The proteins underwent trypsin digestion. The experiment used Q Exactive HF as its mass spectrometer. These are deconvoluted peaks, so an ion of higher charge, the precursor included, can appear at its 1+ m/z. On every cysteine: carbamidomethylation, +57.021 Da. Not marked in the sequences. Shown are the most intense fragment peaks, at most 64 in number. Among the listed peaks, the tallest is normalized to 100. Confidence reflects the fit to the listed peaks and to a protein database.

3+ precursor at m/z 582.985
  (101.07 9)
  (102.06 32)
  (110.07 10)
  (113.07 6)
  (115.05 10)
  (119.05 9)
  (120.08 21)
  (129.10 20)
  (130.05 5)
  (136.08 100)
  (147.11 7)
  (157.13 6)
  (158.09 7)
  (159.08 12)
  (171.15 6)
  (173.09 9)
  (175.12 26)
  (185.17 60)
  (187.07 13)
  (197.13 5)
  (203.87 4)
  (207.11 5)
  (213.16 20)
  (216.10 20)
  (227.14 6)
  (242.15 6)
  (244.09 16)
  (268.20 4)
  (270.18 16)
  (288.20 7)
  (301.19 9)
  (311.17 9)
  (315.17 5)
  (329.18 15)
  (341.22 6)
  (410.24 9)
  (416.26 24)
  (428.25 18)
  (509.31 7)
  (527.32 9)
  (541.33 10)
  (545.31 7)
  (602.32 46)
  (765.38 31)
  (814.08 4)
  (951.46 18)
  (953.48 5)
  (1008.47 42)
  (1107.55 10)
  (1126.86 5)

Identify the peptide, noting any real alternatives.
VISAGLVVGGEYGEGALR [firm]

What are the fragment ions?
136.08 -> imm(Y), 185.17 -> a2, 602.32 -> y6, 1008.47 -> y10, 102.06 -> imm(E), 765.38 -> y7, 175.12 -> y1, 416.26 -> y4, 216.10 -> SAG internal, 213.16 -> b2, 428.25 -> b5, 951.46 -> y9, 244.09 -> GGE internal, 329.18 -> ISAG internal, 187.07 -> GE internal, 159.08 -> SA internal, 1107.55 -> y11, 541.33 -> b6, 115.05 -> GG internal, 410.24 -> b5-H2O, 545.31 -> y5, 288.20 -> y2, 158.09 -> y1-NH3, 341.22 -> AGLV internal, 242.15 -> AGL internal

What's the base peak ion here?
The peak at m/z 136.08 belongs to imm(Y), i.e. the immonium ion of tyrosine.

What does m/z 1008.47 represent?
The peak at m/z 1008.47 belongs to y10, i.e. the last 10 residues (GGEYGEGALR), charge 1+.

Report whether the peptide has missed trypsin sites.
No, none.

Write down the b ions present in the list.
b2, b5 and b6.